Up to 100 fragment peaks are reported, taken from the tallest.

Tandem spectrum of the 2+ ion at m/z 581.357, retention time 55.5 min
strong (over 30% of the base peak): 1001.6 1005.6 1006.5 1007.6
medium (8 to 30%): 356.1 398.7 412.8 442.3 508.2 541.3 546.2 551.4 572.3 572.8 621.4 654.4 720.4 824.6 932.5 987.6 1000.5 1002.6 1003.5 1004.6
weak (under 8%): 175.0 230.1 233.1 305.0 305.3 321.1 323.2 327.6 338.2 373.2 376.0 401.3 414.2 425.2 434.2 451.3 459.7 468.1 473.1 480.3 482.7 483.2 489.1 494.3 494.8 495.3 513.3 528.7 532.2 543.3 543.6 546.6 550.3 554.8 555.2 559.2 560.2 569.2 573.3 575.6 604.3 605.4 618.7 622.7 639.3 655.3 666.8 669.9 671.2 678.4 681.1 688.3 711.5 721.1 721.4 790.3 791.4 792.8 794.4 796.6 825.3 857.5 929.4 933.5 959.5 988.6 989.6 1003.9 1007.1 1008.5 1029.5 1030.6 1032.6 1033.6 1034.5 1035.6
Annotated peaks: 175.0 y1 | 338.2 y2 | 451.3 y3 | 508.2 y4 | 621.4 y5 | 720.4 y6 | 442.3 b1 | 541.3 b2 | 654.4 b3 | 711.5 b4 | 824.6 b5 | 412.8 b5^2 | 987.6 b6 | 321.1 y2-NH3 | 414.2 a1 | 513.3 a2 | 572.3 precursor-H2O^2 | 655.3 b3 M+1 | 988.6 b6 M+1
Putative peptide: [TMTpro]-HVLGLYR
How sure: almost certain
Alternative assignments: none close
Mods: a TMTpro tag on the N-terminus
Chemical formula: C48[13C]7H89N13[15N]2O12
Intensity explained: 25%
Protein's organism: Streptomyces formicae
Order not fixed by the main ion series: none

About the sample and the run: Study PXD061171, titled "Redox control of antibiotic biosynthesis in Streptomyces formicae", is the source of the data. Organism: Streptomyces formicae. Conditions of this sample: material: whole-cell biomass; medium: SFM agar; time: 5 days growth. Peptides were produced with trypsin as the protease. Spectra from Orbitrap Eclipse, fragmentation method CID. The fragment scans are low resolution (about ±0.5 m/z).